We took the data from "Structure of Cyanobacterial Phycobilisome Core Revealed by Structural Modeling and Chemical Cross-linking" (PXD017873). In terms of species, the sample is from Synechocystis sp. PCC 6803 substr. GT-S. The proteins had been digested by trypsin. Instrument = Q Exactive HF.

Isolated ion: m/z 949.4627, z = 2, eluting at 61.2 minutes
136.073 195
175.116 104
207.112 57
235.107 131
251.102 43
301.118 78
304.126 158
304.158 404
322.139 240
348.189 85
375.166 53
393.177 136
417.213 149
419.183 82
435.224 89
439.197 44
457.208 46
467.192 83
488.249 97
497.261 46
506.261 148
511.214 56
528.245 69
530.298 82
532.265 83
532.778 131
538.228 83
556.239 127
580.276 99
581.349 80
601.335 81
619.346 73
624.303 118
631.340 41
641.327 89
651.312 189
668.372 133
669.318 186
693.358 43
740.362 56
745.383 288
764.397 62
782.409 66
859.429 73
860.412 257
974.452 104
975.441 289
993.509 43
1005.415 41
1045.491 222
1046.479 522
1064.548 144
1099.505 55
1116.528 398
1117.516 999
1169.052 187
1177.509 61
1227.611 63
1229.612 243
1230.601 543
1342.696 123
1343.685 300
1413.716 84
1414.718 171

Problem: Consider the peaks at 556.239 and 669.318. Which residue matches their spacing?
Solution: The spacing of 113.079 matches leucine or isoleucine (L/I), whose residue mass is 113.084.

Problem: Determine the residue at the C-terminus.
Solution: Arginine [R].

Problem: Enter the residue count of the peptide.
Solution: 17 residues in total.

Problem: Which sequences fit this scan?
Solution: YASYALIAADNNVLDER (prob. 90%)

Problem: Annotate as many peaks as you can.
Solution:
175.116 y1
304.158 y2
631.340 y5
745.383 y6
859.429 y7
974.452 y8
1045.491 y9
1116.528 y10
1229.612 y11
1342.696 y12
235.107 b2
322.139 b3
556.239 b5
669.318 b6
782.409 b7
1099.505 y10-NH3
304.126 b3-H2O
467.192 b4-H2O
538.228 b5-H2O
651.312 b6-H2O
764.397 b7-H2O
207.112 a2
528.245 a5
641.327 a6
251.102 int SY
348.189 int YAL
393.177 int ASYA
435.224 int SYAL
136.073 Y immonium

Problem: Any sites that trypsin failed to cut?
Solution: None present.

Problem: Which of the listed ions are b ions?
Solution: b2, b3, b5, b6 and b7.